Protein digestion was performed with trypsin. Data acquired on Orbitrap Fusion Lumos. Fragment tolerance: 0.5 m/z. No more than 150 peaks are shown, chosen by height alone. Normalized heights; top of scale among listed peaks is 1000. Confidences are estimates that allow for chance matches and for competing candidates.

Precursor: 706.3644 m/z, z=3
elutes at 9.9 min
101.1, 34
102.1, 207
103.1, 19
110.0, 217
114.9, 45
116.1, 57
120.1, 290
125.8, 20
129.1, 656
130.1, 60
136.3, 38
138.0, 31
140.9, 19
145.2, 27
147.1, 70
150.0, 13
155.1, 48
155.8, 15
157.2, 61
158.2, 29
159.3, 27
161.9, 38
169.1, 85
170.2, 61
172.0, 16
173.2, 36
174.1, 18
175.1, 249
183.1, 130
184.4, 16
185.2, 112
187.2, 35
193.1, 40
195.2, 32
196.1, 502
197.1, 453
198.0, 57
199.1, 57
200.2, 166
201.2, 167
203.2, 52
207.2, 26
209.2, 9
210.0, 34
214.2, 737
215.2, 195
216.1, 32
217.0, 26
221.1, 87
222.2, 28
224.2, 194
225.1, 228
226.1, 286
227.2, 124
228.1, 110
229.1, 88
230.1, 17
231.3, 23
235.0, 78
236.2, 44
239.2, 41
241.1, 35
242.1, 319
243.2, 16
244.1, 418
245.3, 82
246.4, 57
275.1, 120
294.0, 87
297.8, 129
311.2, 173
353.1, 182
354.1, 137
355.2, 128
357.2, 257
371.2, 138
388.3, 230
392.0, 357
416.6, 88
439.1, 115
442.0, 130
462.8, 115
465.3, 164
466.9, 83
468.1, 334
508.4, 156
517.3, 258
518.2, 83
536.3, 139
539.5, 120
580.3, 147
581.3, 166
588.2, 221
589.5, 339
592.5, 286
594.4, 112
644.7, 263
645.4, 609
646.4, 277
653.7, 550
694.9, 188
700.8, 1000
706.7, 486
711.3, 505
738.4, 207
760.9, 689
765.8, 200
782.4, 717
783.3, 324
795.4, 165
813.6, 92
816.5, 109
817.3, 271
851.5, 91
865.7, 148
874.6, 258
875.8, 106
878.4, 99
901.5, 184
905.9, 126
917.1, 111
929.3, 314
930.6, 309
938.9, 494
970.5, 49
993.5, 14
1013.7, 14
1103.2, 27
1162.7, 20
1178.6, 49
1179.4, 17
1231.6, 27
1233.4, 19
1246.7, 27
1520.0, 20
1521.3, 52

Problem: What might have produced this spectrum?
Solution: {"QIENIVDKTFFHQENVR": "confident, 99%"}

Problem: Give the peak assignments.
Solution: 175.1: y1, 388.3: y3, 517.3: y4, 645.4: y5, 782.4: y6, 392.0: y6++, 929.3: y7, 465.3: y7++, 589.5: y9++, 653.7: y10++, 711.3: y11++, 760.9: y12++, 817.3: y13++, 938.9: y15++, 242.1: b2, 371.2: b3, 157.2: y1-H2O, 225.1: b2-NH3, 353.1: b3-H2O, 468.1: b4-NH3, 581.3: b5-NH3, 795.4: b7-NH3, 101.1: a1, 214.2: a2, 580.3: b5-H2O or y9-H2O++, 865.7: b14++ or y14-NH3++, 110.0: imm. H, 120.1: imm. F, 518.2: y4 M+1, 646.4: y5 M+1, 783.3: y6 M+1

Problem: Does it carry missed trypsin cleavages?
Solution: 1: after K8.

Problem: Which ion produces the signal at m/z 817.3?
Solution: m/z: 817.3 | Ion: y13++ | Description: the last 13 residues (IVDKTFFHQENVR), charge 2+

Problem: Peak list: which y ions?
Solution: y1, y3, y4, y5, y6, y7, y9, y10, y11, y12, y13 and y15.

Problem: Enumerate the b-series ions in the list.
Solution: b2 and b3.